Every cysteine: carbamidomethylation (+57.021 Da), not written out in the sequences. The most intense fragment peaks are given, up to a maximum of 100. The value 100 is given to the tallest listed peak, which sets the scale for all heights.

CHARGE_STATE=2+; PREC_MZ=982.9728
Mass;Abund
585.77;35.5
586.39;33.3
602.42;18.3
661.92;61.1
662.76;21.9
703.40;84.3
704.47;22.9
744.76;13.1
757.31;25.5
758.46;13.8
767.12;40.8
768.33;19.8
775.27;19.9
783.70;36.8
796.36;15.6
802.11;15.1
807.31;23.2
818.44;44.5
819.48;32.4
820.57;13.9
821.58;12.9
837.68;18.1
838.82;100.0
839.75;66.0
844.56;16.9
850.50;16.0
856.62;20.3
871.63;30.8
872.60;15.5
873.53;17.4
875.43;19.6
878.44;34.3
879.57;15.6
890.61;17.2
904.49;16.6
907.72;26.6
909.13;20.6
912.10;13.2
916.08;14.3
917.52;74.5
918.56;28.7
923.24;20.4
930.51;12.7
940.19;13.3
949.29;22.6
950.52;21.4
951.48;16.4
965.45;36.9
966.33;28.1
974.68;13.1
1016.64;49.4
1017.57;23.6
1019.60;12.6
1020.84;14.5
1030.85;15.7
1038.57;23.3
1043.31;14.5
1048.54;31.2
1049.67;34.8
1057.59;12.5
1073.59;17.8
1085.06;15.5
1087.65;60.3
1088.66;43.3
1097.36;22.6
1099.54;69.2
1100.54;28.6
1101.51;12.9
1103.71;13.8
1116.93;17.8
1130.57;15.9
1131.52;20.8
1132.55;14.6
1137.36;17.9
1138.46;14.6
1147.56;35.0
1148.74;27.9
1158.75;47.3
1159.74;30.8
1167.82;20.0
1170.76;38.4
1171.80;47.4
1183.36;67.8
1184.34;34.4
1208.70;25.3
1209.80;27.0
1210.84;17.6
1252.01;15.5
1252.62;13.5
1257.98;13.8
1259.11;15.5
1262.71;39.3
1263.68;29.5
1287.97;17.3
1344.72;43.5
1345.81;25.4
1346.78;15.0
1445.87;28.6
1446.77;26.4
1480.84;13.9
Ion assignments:
mz,ion
602.42,y(6)+
703.40,y(7)+
704.47,y(7)+ isotope
807.31,b(7)+
818.44,y(8)+
850.50,a(8)+
878.44,b(8)+
879.57,b(8)+ isotope
917.52,y(9)+
918.56,y(9)+ isotope
1016.64,y(10)+
1017.57,y(10)+ isotope
1048.54,b(10)+
1087.65,y(11)+
1088.66,y(11)+ isotope
1130.57,b(11)-NH3+
1147.56,b(11)+
1148.74,b(11)+ isotope
1158.75,y(12)+
1159.74,y(12)+ isotope
1262.71,b(12)+
1263.68,b(12)+ isotope
1344.72,y(14)+
1345.81,y(14)+ isotope
1445.87,y(15)+
1446.77,y(15)+ isotope
Call: KDFETGEAAVVDTGMAAPR 99%
Modifications: none
Theoretical neutral mass: 1963.9309 Da
Mass error: +0.1 ppm
Protein match: Amine oxidase (CHLRE_13g572750v5, A0A2K3CZT6)
Precursor neutral mass: 1963.931 Da
Order not shown by the fragments: K1-E4, G6-E7, G14-R19

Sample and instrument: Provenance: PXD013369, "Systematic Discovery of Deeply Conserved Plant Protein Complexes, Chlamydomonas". Sample species: Chlamydomonas reinhardtii. Sample conditions: run type: fraction series; strain: UTEX 2337 (cell wall-less); material: whole cells; extract: nuclear extract (CelLytic PN kit); method: size exclusion fractionation (BioSep-SEC-s4000), Orbitrap Fusion; fraction: 27. Digested with trypsin. Fragment m/z values are accurate only to about 0.5.